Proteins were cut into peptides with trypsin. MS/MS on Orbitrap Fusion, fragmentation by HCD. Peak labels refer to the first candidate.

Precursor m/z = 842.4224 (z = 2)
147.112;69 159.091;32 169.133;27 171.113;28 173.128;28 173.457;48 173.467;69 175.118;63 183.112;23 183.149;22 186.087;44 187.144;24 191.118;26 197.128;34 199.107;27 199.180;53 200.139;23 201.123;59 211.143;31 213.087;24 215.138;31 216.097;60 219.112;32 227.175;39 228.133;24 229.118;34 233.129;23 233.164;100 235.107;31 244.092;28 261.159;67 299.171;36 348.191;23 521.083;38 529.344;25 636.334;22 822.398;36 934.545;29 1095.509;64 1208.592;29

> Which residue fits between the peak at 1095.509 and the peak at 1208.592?
Gap: 113.083 | Match: leucine or isoleucine (L/I) | Residue mass: 113.084

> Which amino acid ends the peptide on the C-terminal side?
Lysine (K)

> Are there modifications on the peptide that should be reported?
Modified: yes (carbamidomethylation on C6).

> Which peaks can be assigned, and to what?
147.112: y1
233.164: a2
261.159: b2
348.191: b3
636.334: y5
822.398: y7
1095.509: y9
1208.592: y10

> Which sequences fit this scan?
FLSQIC(cam)LADQDFVK
Match confidence: very strong

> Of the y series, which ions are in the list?
y1, y5, y7, y9 and y10.